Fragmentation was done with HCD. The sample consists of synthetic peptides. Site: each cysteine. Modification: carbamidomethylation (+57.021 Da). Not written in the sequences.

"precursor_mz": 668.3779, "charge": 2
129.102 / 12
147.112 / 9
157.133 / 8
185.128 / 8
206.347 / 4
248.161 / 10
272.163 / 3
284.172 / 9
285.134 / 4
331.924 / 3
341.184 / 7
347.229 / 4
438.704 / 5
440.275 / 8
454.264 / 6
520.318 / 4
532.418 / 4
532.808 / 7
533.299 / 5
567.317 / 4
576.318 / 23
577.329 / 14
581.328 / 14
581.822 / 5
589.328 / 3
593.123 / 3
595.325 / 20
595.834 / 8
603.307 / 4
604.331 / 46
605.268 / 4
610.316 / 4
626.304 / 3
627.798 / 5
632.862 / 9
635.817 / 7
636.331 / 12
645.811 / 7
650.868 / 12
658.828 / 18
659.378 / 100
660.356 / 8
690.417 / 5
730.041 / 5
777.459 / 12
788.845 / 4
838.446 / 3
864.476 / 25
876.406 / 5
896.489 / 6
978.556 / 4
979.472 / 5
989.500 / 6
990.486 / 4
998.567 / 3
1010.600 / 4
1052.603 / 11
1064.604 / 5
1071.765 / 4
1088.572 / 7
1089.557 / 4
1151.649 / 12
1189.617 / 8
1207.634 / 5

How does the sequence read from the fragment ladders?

The precursor is at m/z 668.3779, its charge is 2+, and its neutral mass is 1334.741 Da.

The y-ion series, read from the C-terminus, with a start of 19.018 (water plus a proton):
y1 147.112: +128.094 = K
y2 284.172: +137.060 = H
y3 440.275: +156.103 = R
y4 577.329: +137.054 = H
y5 690.417: +113.088 = L/I
y6 777.459: +87.042 = S
y7 864.476: +87.017 = S
y9 1064.604: +200.128 = a gap (could be L/I + S, or T + V, in either order)
y10 1151.649: +87.045 = S
What is left from the last y ion to MH+: 184.10 = a gap (could be P + S, in either order)

b ions, from the N-terminus, starting at a proton (1.007):
b2 185.128: +184.121 = a gap (could be A + L/I, in either order)
b3 272.163: +87.035 = S
b 896.489: +624.326 = an unread stretch
b 1052.603: +156.114 = R
Subtract the last b ion from the whole peptide (MH+, less water): 265.13 = a gap (could be H + K, or H + Q, in either order)

Putting the steps together: <gap 184.121>S<gap 200.128>SSLHRHK. This is not a full sequence. Each L may be isoleucine.

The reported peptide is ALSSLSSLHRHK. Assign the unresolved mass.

184.121: AL, 184.121 by calculation
200.128: SL, 200.116 by calculation
The whole peptide comes to 1334.742 Da, against 1334.741 measured.

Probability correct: 0.99
Peak identities:
659.38 precursor-H2O 2+
864.48 y7
576.32 y10 2+
595.33 b11 2+
577.33 y4
777.46 y6
1151.65 y10
129.10 y1-H2O
1052.60 b10
147.11 y1
284.17 y2
632.86 y11 2+
185.13 b2
440.28 y3
157.13 a2
532.81 y9 2+
341.18 b4-H2O
896.49 b9
454.26 b5-H2O
690.42 y5
1064.60 y9
567.32 y10-H2O 2+
272.16 b3